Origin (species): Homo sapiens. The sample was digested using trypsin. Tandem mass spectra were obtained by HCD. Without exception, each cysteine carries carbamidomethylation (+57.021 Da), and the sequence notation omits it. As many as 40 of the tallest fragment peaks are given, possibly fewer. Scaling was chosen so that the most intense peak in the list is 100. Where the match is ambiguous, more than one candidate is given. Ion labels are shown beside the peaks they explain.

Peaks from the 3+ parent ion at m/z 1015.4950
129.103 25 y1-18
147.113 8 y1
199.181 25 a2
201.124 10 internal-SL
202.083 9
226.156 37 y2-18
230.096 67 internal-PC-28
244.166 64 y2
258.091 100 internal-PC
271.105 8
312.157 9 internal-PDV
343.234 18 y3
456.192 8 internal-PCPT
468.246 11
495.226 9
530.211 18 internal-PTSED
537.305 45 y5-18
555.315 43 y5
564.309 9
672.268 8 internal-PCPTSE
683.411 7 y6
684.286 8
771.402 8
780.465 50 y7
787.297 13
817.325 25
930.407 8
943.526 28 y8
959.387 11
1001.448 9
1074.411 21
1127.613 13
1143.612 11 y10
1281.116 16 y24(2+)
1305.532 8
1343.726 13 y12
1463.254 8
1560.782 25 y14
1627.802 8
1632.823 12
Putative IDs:
1) ILPCPTSEDTADLAGCSLQ(deam)AYPKPDVPK - strong
Formula: C132H210N32O46S2
Calculated mass: 3043.4518 Da
Mass error: +3.7 ppm
Intensity explained: 76%
Protein match: Hemogen (HEMGN, Q9BXL5)
Position in protein: 241-268
Organism: Homo sapiens
Order not shown by the fragments: I1-C4, P5-A14, G15-C16, S17-L18, Q19-A20, P24-D25